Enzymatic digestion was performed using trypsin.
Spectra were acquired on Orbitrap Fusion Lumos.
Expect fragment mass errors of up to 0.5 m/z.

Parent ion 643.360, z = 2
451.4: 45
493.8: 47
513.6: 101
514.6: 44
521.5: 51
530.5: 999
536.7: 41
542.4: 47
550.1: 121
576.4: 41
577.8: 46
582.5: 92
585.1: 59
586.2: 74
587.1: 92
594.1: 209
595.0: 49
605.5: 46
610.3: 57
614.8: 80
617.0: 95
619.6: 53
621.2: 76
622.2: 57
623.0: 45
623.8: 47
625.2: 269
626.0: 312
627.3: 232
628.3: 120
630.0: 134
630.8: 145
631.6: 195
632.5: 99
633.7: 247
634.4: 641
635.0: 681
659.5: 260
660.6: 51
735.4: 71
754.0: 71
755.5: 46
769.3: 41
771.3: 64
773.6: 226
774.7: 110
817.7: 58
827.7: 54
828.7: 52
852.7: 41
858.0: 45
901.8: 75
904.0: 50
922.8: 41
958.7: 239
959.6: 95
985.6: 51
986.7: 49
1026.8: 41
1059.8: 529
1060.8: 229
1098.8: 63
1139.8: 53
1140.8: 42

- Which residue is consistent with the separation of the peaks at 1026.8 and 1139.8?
  Between the peaks lies a gap of 113.0, matching leucine or isoleucine (L/I), for which the residue mass is 113.1.

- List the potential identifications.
  1. LITGQNPQSSLK, 0.99

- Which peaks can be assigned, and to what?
  m/z 513.6: b5
m/z 514.6: b5 13C
m/z 530.5: y10^2
m/z 587.1: y11^2
m/z 627.3: b6
m/z 628.3: b6 13C
m/z 634.4: parent-18^2
m/z 659.5: y6
m/z 660.6: y6 13C
m/z 773.6: y7
m/z 774.7: y7 13C
m/z 852.7: b8
m/z 958.7: y9
m/z 959.6: y9 13C
m/z 1026.8: b10
m/z 1059.8: y10
m/z 1060.8: y10 13C
m/z 1139.8: b11
m/z 1140.8: b11 13C

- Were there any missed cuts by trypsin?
  No site was missed.

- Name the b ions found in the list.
  b5, b6, b8, b10 and b11.